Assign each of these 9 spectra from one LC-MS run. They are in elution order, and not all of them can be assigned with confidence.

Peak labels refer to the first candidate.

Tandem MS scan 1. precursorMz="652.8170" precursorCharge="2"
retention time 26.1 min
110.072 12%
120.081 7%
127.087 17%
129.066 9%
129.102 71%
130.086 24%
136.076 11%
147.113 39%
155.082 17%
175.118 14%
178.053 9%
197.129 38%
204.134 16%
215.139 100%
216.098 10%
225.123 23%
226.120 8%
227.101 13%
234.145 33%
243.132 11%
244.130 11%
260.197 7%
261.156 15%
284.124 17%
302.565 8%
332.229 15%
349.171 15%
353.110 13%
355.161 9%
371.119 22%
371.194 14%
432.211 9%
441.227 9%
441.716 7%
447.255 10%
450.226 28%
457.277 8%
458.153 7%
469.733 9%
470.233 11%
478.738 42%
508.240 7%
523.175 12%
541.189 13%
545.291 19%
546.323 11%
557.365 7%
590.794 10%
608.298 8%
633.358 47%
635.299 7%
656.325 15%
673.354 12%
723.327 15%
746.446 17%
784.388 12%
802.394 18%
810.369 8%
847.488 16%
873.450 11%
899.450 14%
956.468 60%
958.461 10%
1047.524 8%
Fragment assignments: 147.11 is y1; 204.13 is y2; 332.23 is y3; 447.26 is y4; 546.32 is y5; 633.36 is y6; 746.45 is y7; 847.49 is y8; 371.12 is b4; 458.15 is b5; 129.10 is y1-H2O; 130.09 is y1-NH3; 353.11 is b4-H2O; 541.19 is b6-H2O
Peptide candidates:
  [Gln->pyro-Glu]-QDSGSTISVDKGK: 0.90
Molecular formula: C53H89N15O23 | Calculated mass: 1303.6256 Da | Organism: Tenebrio molitor | Order not fixed by the main ion series: Q1-G4

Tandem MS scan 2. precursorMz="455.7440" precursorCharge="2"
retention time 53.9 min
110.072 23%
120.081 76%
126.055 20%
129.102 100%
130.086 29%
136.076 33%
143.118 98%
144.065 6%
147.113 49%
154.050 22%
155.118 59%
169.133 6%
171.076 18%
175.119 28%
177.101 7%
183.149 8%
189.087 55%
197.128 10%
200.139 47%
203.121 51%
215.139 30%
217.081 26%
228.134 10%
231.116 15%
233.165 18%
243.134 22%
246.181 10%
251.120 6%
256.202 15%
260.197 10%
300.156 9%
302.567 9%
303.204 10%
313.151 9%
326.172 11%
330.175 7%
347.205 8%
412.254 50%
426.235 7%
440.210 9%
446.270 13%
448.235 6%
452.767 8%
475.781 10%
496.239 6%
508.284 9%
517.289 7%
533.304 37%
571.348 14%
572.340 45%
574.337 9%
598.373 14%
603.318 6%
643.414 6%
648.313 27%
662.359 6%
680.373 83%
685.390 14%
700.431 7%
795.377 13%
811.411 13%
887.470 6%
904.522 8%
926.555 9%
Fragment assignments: 175.12 is y1; 347.21 is y3; 446.27 is y4; 533.30 is y5; 680.37 is y6; 811.41 is y7; 231.12 is b2; 330.18 is y3-NH3; 662.36 is y6-H2O; 203.12 is a2; 120.08 is immonium F
Peptide candidates:
  VMFSVTAR: 0.98
Molecular formula: C40H67N11O11S | Calculated mass: 909.4742 Da | Organism: Tenebrio molitor | Order not fixed by the main ion series: T6-A7

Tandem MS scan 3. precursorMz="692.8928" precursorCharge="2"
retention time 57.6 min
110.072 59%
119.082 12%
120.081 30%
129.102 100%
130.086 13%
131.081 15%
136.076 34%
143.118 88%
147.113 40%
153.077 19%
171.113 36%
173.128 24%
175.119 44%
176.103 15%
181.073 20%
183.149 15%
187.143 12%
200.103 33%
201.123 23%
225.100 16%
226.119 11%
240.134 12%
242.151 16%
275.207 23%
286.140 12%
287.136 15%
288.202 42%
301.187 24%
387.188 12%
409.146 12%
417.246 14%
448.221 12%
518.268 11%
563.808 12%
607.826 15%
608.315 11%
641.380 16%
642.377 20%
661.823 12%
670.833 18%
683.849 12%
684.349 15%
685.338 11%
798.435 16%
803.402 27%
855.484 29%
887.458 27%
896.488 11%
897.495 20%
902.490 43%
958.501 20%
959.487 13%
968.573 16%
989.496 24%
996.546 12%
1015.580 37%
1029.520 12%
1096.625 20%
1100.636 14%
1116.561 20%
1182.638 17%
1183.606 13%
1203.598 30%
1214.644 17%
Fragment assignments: 147.11 is y1; 275.21 is y2; 902.49 is y8; 1015.58 is y9; 171.11 is b2; 242.15 is b3; 129.10 is y1-H2O; 130.09 is y1-NH3; 563.81 is y10-NH3++; 143.12 is a2
Peptide candidates:
  GIAQLDDVNAIKK: 0.80

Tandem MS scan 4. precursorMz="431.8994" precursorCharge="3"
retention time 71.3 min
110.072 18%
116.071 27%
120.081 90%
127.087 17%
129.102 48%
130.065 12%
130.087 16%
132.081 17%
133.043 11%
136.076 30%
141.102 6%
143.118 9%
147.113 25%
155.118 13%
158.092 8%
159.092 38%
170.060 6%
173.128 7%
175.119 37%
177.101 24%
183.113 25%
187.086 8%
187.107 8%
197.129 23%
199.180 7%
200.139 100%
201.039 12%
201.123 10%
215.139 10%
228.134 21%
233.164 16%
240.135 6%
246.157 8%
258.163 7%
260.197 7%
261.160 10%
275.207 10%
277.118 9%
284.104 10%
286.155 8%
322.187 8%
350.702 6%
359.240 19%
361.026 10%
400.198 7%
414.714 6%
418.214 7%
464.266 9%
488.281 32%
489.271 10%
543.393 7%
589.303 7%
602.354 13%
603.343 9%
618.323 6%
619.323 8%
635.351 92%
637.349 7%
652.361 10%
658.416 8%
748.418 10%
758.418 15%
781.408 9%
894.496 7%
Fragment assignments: 147.11 is y1; 275.21 is y2; 652.36 is y5; 781.41 is y6; 894.50 is y7; 286.16 is b2; 400.20 is b3; 129.10 is y1-H2O; 130.09 is y1-NH3; 589.30 is y9-NH3++; 120.08 is immonium F; 159.09 is immonium W
Peptide candidates:
  VWNLETFEKK: 0.90
Molecular formula: C61H92N14O17 | Calculated mass: 1292.6765 Da | Order not fixed by the main ion series: V1-W2, T6-E8

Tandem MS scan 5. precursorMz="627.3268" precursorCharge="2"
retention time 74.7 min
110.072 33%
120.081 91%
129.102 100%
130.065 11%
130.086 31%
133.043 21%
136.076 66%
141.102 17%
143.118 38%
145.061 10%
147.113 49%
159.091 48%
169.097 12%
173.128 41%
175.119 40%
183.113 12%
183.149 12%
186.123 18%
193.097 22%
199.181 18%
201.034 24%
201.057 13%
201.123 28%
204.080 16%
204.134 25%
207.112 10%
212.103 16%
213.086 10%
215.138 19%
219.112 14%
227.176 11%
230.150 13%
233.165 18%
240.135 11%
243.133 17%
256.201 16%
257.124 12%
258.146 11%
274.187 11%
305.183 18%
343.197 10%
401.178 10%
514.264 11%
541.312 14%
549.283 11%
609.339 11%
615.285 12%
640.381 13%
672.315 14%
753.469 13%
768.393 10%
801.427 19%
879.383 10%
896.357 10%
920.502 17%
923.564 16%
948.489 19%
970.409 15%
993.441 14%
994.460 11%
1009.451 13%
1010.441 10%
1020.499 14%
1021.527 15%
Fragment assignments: 147.11 is y1; 768.39 is y6; 201.12 is b2; 258.15 is b3; 129.10 is y1-H2O; 130.09 is y1-NH3; 183.11 is b2-H2O; 240.14 is b3-H2O; 173.13 is a2; 230.15 is a3; 136.08 is immonium Y
Peptide candidates:
  VTGEVVLYMDK: 0.55

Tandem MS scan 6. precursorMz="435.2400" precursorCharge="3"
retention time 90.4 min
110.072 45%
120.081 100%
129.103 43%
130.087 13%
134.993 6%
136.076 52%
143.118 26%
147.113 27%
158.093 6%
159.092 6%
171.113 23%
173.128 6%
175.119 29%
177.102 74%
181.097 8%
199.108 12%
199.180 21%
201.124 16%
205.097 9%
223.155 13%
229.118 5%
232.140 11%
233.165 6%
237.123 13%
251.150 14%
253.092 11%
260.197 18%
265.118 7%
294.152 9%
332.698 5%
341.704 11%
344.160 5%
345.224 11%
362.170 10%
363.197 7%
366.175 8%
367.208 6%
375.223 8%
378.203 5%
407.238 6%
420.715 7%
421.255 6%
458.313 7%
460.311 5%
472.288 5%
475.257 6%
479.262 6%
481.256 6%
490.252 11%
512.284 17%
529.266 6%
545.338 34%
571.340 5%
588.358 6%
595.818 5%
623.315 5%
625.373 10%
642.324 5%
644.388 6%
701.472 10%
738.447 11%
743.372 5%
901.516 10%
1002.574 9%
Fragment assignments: 147.11 is y1; 260.20 is y2; 375.22 is y3; 512.28 is y4; 625.37 is y5; 738.45 is y6; 901.52 is y7; 1002.57 is y8; 367.21 is y9+++; 205.10 is b2; 129.10 is y1-H2O; 130.09 is y1-NH3; 177.10 is a2; 171.11 is PT-CO internal; 181.10 is PT-H2O internal; 199.11 is PT internal; 201.12 is DL-CO internal; 223.16 is IH-CO internal; 229.12 is DL internal; 237.12 is TY-CO internal; 251.15 is IH internal; 253.09 is HD internal; 265.12 is TY internal; 344.16 is PTY-H2O internal; 362.17 is PTY internal; 366.18 is IHD internal; 378.20 is TYL internal; 475.26 is PTYL internal; 479.26 is LIHD internal; 110.07 is immonium H; 120.08 is immonium F; 136.08 is immonium Y
Peptide candidates:
  GFPTYLIHDLK: 0.99
Molecular formula: C63H94N14O16 | Calculated mass: 1302.6972 Da | Organism: Tenebrio molitor | Order not fixed by the main ion series: G1-F2

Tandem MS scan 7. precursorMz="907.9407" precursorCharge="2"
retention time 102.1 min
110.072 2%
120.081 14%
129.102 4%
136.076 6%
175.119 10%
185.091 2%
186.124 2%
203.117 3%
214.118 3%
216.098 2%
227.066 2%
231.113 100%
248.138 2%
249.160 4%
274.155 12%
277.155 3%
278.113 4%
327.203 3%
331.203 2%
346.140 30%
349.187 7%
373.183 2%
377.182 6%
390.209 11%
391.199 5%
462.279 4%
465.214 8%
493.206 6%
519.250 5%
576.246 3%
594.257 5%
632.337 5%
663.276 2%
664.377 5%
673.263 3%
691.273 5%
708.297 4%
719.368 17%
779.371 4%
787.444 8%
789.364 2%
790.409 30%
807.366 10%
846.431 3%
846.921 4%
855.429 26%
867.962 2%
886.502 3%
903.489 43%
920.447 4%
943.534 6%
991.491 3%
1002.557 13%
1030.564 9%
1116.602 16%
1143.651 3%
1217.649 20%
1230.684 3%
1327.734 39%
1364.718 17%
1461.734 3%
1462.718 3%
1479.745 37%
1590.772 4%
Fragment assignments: no assignments
Peptide candidates: no peptide assigned

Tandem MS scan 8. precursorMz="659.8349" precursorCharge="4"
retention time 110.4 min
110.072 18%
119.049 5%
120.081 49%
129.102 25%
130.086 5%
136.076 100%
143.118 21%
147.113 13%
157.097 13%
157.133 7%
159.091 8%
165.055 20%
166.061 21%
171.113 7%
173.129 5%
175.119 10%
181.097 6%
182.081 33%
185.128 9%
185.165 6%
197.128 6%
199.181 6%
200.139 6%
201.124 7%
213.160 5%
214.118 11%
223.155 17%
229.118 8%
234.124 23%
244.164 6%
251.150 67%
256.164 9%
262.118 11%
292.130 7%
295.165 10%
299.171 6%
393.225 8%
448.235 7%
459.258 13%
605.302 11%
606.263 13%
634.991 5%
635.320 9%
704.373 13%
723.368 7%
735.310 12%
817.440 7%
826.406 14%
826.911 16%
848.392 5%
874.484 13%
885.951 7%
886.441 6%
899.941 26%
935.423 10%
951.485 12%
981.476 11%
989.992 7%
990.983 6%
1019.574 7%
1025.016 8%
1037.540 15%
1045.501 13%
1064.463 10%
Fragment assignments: no assignments
Peptide candidates: not identified

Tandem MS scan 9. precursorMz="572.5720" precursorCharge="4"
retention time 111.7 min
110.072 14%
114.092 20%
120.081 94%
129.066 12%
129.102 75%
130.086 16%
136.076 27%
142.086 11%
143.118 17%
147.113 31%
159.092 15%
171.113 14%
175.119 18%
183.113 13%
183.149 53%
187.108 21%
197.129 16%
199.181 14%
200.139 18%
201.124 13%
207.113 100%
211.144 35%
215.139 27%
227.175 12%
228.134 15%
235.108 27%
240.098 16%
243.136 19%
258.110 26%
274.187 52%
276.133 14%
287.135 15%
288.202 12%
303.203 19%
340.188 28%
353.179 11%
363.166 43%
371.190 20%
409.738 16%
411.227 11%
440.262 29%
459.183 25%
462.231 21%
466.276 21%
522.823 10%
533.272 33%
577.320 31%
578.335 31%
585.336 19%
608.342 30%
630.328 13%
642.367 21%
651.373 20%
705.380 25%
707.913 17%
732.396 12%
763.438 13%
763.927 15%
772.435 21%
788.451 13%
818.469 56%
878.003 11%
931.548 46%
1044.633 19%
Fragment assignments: no assignments
Peptide candidates: unidentified

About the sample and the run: The sample was sourced from Tenebrio molitor. The study profiles the proteomes of adult yellow mealworm gonads to follow reproductive ageing. Ovaries and testes were taken from one eclosion cohort at 1, 20 and 50 days after eclosion: newly emerged adults, peak oviposition and post-peak. The sample: material: ovary; time: 1 days post-eclosion. Proteins were cut into peptides with trypsin. Recorded with HCD fragmentation (instrument: Q Exactive HF).